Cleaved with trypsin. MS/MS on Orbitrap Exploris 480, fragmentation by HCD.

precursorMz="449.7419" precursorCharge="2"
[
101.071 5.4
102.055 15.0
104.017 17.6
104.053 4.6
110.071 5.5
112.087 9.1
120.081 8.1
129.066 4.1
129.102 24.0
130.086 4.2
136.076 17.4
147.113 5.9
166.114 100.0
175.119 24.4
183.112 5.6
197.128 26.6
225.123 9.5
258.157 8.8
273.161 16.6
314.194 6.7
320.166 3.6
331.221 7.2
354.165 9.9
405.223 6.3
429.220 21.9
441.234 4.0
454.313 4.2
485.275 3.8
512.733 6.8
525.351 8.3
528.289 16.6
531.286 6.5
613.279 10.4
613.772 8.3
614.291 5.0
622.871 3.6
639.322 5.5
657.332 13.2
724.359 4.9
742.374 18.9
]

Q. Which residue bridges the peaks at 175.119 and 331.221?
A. The difference is 156.102, which corresponds to arginine (R), residue mass 156.101.

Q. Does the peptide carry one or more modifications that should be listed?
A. Yes; cyclisation to pyroglutamate on the N-terminus.

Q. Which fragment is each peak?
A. y1 +R 175.119; y2 +R 331.221; y4²⁺ +VD 273.161; b2 +(-17.03)-QI 225.123; b3 +E 354.165; b6 +VDR 724.359; y2-NH3 314.194; y3-NH3 429.220; y4-NH3 528.289; y5-NH3 657.332; a2 197.128; immonium Q 101.071; immonium E 102.055; immonium R-NH3 112.087

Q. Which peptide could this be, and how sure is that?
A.
1. (-17.03)-QIEVDRR (0.99)

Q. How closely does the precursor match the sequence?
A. The calculated m/z equals 449.7407; accordingly, the error equals +2.7 ppm.